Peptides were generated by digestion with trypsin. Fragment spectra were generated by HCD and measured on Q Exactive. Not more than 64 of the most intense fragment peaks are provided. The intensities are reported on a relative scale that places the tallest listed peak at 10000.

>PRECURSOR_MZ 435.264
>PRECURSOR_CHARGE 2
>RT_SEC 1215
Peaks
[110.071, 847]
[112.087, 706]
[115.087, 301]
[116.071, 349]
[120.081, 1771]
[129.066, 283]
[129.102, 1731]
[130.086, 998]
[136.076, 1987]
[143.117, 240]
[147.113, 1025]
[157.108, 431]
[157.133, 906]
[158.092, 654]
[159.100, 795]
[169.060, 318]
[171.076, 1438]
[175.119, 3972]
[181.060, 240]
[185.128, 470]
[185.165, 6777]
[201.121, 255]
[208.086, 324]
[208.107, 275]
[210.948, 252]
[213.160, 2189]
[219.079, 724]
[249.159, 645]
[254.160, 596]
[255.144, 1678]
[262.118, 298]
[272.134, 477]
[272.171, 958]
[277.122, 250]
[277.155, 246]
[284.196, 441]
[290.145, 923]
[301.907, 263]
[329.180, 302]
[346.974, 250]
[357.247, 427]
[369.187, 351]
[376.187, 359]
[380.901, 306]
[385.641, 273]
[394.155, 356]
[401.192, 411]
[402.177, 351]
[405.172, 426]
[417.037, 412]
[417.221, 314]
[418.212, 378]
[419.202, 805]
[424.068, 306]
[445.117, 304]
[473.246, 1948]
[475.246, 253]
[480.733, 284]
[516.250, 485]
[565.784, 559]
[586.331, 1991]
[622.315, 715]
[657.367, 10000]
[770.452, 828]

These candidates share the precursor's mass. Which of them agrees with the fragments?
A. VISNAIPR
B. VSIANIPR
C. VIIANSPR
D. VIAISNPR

Option D: VIAISNPR.

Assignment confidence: 99%
Ion assignments: 175.119 -> y1, 272.171 -> y2, 473.246 -> y4, 586.331 -> y5, 657.367 -> y6, 770.452 -> y7, 213.160 -> b2, 284.196 -> b3, 157.108 -> y1-H2O, 158.092 -> y1-NH3, 254.160 -> y2-H2O, 255.144 -> y2-NH3, 369.187 -> y3-NH3, 185.165 -> a2, 157.133 -> int. IA-CO, 185.128 -> int. IA, 201.121 -> int. IS, 112.087 -> immonium R-NH3